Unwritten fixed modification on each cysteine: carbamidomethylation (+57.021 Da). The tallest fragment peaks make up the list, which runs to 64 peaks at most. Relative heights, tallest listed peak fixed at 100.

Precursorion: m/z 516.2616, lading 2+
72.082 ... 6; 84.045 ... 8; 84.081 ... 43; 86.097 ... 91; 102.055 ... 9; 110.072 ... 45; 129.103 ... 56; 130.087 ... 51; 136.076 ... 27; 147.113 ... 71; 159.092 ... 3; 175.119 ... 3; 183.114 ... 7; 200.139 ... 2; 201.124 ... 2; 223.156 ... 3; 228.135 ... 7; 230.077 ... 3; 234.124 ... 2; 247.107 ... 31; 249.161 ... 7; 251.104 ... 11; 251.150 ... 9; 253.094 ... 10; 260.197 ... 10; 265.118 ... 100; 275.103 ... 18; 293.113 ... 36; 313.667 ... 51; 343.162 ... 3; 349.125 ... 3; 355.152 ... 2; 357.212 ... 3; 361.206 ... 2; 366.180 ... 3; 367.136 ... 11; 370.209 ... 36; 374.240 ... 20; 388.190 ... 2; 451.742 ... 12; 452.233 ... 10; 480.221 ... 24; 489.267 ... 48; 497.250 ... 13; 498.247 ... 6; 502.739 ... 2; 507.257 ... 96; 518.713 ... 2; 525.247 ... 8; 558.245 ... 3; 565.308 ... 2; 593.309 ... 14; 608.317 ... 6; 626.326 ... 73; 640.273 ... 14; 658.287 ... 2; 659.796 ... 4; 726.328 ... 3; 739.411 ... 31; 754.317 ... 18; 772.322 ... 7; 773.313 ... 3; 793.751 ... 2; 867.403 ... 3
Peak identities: immonium E-18 at 84.045, immonium K-17 at 84.081, immonium L/I at 86.097, a1 at 102.055, immonium H at 110.072, y1-18 at 129.103, y1-17 at 130.087, immonium Y at 136.076, y1 at 147.113, internal NI-28 at 200.139, internal LH-28 at 223.156, internal NI at 228.135, internal DN at 230.077, internal LH at 251.150, internal HD at 253.094, y2 at 260.197, a2 at 265.118, b2-18 at 275.103, b2 at 293.113, y5(2+) at 313.667, internal DNI at 343.162, y3-17 at 357.212, y6-18(2+) at 361.206, internal LHD at 366.180, internal HDN at 367.136, y6(2+) at 370.209, y3 at 374.240, b3-18 at 388.190, y7(2+) at 451.742, internal LHDN at 480.221, y4 at 489.267, parent-18(2+) at 507.257, b4-18 at 525.247, y5-18 at 608.317, y5 at 626.326, b5-18 at 640.273, b5 at 658.287, y6 at 739.411, b6-18 at 754.317, b6 at 772.322, b7-18 at 867.403
ID: EYLHDNIK
Confidence: near certain, 99%
Modifications: none | Intensity explained: 88% | Species: Helicobacter pylori | Precursor neutral mass: 1030.509 Da | Order taken from the database: none

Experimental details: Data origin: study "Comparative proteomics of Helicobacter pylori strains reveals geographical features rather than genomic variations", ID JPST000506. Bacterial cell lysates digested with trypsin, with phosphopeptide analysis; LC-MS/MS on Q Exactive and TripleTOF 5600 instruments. Sample conditions: organism: Helicobacter pylori. Proteins were cut into peptides with trypsin.